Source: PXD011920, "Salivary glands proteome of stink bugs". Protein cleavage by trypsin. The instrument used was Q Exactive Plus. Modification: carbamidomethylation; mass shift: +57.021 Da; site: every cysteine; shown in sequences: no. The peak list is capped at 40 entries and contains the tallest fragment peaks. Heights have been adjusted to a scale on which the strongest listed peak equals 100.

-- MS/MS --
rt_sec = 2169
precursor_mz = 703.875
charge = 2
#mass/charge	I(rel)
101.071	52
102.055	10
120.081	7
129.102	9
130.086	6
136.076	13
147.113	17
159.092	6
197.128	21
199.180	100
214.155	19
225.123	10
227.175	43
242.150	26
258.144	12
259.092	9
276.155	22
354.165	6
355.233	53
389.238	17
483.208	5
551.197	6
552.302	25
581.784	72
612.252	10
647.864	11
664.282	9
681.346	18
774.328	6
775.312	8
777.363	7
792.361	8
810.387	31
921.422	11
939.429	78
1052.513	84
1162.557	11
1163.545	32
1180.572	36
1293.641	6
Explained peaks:
m/z 147.113: y(1) +K
m/z 276.155: y(2) +E
m/z 389.238: y(3) +I
m/z 552.302: y(4) +Y
m/z 681.346: y(5) +E
m/z 810.387: y(6) +E
m/z 939.429: y(7) +E
m/z 1052.513: y(8) +I
m/z 1180.572: y(9) +Q
m/z 227.175: b(2) +LL
m/z 355.233: b(3) +Q
m/z 129.102: y(1)-H2O
m/z 130.086: y(1)-NH3
m/z 258.144: y(2)-H2O
m/z 921.422: y(7)-H2O
m/z 1162.557: y(9)-H2O
m/z 1163.545: y(9)-NH3
m/z 581.784: y(9)-H2O^2
m/z 199.180: a(2)
m/z 214.155: int LQ-CO
m/z 242.150: int LQ
m/z 259.092: int EE
m/z 551.197: int EEEY
m/z 101.071: Imm-Q
m/z 102.055: Imm-E
m/z 136.076: Imm-Y
Interpretation: LLQIEEEYIEK
Assignment confidence: very strong
Also possible: -
Theoretical neutral mass: 1405.7341 Da | Intensity explained: 87% | Backbone bonds with an ion: 9 of 10 | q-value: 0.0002